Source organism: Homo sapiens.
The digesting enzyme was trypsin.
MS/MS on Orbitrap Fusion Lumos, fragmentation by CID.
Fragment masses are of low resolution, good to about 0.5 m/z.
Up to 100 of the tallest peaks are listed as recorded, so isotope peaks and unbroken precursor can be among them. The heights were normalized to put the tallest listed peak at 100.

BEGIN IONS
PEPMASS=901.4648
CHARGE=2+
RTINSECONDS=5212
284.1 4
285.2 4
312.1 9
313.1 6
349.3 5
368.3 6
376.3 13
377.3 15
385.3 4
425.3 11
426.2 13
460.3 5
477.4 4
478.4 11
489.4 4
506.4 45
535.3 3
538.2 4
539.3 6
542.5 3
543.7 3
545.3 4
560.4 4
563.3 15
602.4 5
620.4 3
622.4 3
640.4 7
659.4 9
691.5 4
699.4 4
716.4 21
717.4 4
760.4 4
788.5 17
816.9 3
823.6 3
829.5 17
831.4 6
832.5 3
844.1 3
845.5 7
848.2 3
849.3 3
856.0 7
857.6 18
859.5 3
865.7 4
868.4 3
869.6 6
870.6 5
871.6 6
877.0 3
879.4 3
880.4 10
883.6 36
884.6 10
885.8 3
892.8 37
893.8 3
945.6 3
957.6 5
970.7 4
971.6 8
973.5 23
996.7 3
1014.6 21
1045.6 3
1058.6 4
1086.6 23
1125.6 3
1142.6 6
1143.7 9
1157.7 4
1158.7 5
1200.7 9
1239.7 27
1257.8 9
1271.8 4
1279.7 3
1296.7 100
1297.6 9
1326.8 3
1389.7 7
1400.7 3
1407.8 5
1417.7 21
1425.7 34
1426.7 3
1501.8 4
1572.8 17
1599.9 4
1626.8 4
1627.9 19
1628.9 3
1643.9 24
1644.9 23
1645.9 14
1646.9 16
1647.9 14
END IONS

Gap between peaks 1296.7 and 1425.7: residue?
Observed 129.0, residue mass 129.0, matched to glutamate (E).

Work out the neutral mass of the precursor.
1800.915 Da [(m/z − 1.00728) × 2].

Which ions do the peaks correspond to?
385.3 (y3 +PLR), 602.4 (y5 +GC[+57.0215]), 659.4 (y6 +G), 716.4 (y7 +G), 829.5 (y8 +L), 957.6 (y9 +Q), 1014.6 (y10 +G), 1142.6 (y11 +Q), 1239.7 (y12 +P), 620.4 (y12++), 1296.7 (y13 +G), 1425.7 (y14 +E), 377.3 (b1 +[+229.1629]-F), 506.4 (b2 +E), 563.3 (b3 +G), 788.5 (b5 +PQ), 845.5 (b6 +G), 973.5 (b7 +Q), 1086.6 (b8 +L), 1143.7 (b9 +G), 1200.7 (b10 +G), 1257.8 (b11 +G), 1417.7 (b12 +C[+57.0215]), 1627.9 (b14 +PL), 368.3 (y3-NH3), 699.4 (y7-NH3), 1279.7 (y13-NH3), 1407.8 (y14-H2O), 1400.7 (b12-NH3), 349.3 (a1), 478.4 (a2), 535.3 (a3), 760.4 (a5), 945.6 (a7), 1058.6 (a8), 1389.7 (a12), 1599.9 (a14), 892.8 (precursor-H2O++), 717.4 (y7 iso1), 1297.6 (y13 iso1), 1426.7 (y14 iso1), 1628.9 (b14 iso1)

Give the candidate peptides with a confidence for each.
[+229.1629]-FEGPQGQLGGGC[+57.0215]PLR
ID confidence: high, 99%